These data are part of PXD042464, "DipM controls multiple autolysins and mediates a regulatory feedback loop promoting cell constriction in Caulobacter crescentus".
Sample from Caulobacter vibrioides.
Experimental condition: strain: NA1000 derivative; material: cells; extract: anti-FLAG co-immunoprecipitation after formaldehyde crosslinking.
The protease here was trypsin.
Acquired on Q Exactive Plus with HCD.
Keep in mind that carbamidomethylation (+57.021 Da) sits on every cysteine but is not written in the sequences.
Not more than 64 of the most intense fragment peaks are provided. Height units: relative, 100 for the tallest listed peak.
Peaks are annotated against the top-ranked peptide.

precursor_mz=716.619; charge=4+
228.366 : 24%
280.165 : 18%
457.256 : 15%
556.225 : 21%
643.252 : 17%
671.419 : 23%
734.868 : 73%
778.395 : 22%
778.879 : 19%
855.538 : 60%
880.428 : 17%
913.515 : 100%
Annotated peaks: y_8++ 457.256; int. PDDLD 556.225; y_13++ 734.868; y_14++ 778.395; b_9-H2O 880.428; y_8 913.515
Sequences that fit:
1. IAM[Oxidation]HVAATSPLSLSPDDLDPAAIEREK [0.60]
2. none of these [0.40]